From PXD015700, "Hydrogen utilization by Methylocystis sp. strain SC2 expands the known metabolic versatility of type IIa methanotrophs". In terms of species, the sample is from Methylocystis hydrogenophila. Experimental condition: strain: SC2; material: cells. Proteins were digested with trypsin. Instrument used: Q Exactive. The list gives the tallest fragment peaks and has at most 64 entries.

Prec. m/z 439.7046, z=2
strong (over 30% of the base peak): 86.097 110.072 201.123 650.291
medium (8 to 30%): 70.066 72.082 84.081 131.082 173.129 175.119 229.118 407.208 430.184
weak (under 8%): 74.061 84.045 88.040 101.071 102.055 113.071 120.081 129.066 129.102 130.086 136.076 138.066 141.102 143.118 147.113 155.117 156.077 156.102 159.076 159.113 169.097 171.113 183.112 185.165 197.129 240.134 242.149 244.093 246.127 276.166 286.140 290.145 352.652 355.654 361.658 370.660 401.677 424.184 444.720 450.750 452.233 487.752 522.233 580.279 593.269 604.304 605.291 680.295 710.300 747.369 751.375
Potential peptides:
* DIGADMTR (99%)
Modified residues: none
Monoisotopic mass: 877.3964 Da
Matched intensity: 54%
Bond coverage: 6 of 7
Protein match: TolC family protein (EHO51_19025, A0A3G8MAL5)
Neutral mass: 877.395 Da
Interpreted peaks: y1 (175.119), y2 (276.166), y3 (407.208), y4 (522.233), y5 (593.269), y6 (650.291), b2 (229.118), b3 (286.140), a1 (88.040), a2 (201.123), internal-GA-CO (101.071), internal-GA (129.066), internal-IG-CO (143.118), internal-IG (171.113), internal-IGA (242.149), internal-GAD (244.093), immonium T (74.061), immonium L/I (86.097)